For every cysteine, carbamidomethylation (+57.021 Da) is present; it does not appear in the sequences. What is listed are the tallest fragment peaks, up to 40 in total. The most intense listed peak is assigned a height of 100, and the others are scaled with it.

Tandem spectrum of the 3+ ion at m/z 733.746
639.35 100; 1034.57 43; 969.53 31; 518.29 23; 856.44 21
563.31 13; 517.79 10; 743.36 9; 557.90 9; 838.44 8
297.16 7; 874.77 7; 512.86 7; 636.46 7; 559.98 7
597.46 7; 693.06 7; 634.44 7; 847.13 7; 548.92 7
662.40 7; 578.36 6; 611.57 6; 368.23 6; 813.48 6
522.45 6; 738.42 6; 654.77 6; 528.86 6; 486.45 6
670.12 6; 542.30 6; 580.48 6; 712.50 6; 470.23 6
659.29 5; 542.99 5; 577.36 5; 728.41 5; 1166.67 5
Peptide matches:
  EFQAGPLLLPVPAQVPQPAAR	90%
Chemical formula: C102H163N27O27 | Intensity explained: 52% | Bond coverage: 7 of 20 | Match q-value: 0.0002 | Protein: Coiled-coil domain-containing protein 22 (CCDC22, Q1RMI8) | Order not shown by the fragments: E1-L7, P10-V11, P12-Q14, Q17-R21
Ion assignments: y5 at 542.30; y6 at 639.35; y7 at 738.42; y10 at 1034.57; y10 2+ at 517.79; b7 at 743.36; b8 at 856.44; b9 at 969.53; b8-H2O at 838.44

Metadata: Species sampled: Bos taurus. Experimental condition: material: pool of 4 embryos; time: 8-12 cell stage. Proteolysis: trypsin. Spectra were acquired on timsTOF.